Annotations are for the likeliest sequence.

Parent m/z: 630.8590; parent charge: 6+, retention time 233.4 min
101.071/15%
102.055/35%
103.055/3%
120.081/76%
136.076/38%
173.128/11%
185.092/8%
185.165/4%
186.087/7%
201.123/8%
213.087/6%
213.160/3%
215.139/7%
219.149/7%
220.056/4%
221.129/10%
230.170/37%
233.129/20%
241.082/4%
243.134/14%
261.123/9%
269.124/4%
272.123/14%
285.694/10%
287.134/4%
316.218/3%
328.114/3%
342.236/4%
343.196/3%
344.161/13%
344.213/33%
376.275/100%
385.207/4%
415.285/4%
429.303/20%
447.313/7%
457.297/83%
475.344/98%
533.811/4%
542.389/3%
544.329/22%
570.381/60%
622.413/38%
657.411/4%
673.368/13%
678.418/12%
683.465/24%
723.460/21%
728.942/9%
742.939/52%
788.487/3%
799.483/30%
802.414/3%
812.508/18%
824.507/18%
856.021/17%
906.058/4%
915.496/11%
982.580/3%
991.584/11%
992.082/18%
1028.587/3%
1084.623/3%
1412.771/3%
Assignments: 376.275 y1+ +K[+229.1629] | 475.344 y2+ +V | 622.413 y3+ +F | 723.460 y4+ +T | 824.507 y5+ +T | 1084.623 y7+ +PY | 344.213 b1+ +[+229.1629]-N | 457.297 b2+ +I | 570.381 b3+ +I | 683.465 b4+ +L | 812.508 b5+ +E | 678.418 b8++ +EGK[+229.1629] | 742.939 b9++ +E | 799.483 b10++ +I | 856.021 b11++ +L | 991.584 b14++ +VGD | 533.811 y7-H2O++ | 982.580 b14-H2O++ | 316.218 a1+ | 429.303 a2+ | 542.389 a3+ | 173.128 int(TV-CO) | 185.092 int(DP-CO) | 185.165 int(LV-CO) | 186.087 int(GQ) | 201.123 int(TV) | 213.087 int(DP) | 213.160 int(LV) | 215.139 int(LE-CO) | 233.129 int(PY-CO) | 243.134 int(LE) | 261.123 int(PY) | 269.124 int(GQT-H2O) | 272.123 int(VGD) | 287.134 int(GQT) | 328.114 int(DDP) | 385.207 int(LVGD) | 415.285 int(GK[+229.1629]) | 544.329 int(EGK[+229.1629]) | 657.411 int(GK[+229.1629]EI) | 673.368 int(EEGK[+229.1629]) | 101.071 immonium Q | 102.055 immonium E | 120.081 immonium F | 136.076 immonium Y | 230.170 intact tag | 992.082 b14++ isotope
Assignment: [+229.1629]-NIILEEGK[+229.1629]EILVGDVGQTVDDPYTTFVK[+229.1629]
Est. probability: 99%
Modifications: a TMT 6/10/11-plex tag on the N-terminus, a TMT 6/10/11-plex tag on K8 and a TMT 6/10/11-plex tag on K28; Calculated monoisotopic mass: 3779.0853 Da; Mass error: +6.6 ppm; Explained intensity: 91%; Cleavages seen: 16 of 27; Taxon: Mus musculus; Observed mass: 3779.110 Da; Order not fixed by the main ion series: E6-K8, V12-D14, V15-D21, P22-Y23

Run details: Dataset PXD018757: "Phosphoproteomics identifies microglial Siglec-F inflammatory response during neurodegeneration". The biological material was derived from Mus musculus. Sample conditions: method: TMT labelled, phosphopeptide enrichment, LC-MS/MS. The protease used was trypsin. The data were collected using HCD fragmentation.